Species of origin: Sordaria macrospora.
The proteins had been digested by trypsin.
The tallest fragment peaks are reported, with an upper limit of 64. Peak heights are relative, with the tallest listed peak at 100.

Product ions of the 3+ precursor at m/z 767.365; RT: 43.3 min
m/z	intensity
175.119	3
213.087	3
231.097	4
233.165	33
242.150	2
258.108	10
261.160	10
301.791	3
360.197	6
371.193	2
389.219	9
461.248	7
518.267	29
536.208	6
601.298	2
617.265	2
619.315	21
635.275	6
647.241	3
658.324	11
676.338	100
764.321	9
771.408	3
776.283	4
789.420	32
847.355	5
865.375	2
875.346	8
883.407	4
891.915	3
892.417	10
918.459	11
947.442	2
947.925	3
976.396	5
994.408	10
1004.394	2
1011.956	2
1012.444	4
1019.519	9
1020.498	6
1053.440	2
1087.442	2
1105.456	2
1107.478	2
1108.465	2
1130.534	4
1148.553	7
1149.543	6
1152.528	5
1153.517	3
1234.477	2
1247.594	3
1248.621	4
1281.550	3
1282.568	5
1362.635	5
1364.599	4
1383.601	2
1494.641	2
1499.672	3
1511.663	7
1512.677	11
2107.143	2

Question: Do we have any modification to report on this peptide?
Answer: No, none.

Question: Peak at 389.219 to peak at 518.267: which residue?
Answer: The separation is 129.048, consistent with glutamate (E) at residue mass 129.043.

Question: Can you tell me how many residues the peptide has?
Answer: Its length is 22 residues.

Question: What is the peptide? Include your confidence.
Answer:
* FLQEPADHDVETEIGTGTGAGR [99%]

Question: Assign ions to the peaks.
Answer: y1 at 175.119 | y4 at 360.197 | y5 at 461.248 | y7 at 619.315 | y8 at 676.338 | y9 at 789.420 | y10 at 918.459 | y11 at 1019.519 | y12 at 1148.553 | y14 at 1362.635 | b2 at 261.160 | b3 at 389.219 | b4 at 518.267 | b10 at 1152.528 | b11 at 1281.550 | b13 at 1511.663 | b16++ at 891.915 | y7-H2O at 601.298 | y8-H2O at 658.324 | y9-H2O at 771.408 | y12-H2O at 1130.534 | y19-H2O++ at 947.442 | y19-NH3++ at 947.925 | y20-NH3++ at 1011.956 | b12-H2O at 1364.599 | b13-NH3 at 1494.641 | b16-NH3++ at 883.407 | a2 at 233.165 | internal-ET-H2O at 213.087 | internal-ET at 231.097 | internal-LQ at 242.150 | internal-QE at 258.108 | internal-LQE at 371.193 | internal-PADHD at 536.208 | internal-PADHDV at 635.275 | b13 isotope at 1512.677

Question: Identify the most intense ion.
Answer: m/z 676.338 is identified as y8, representing the last 8 residues (GTGTGAGR), charge 1+.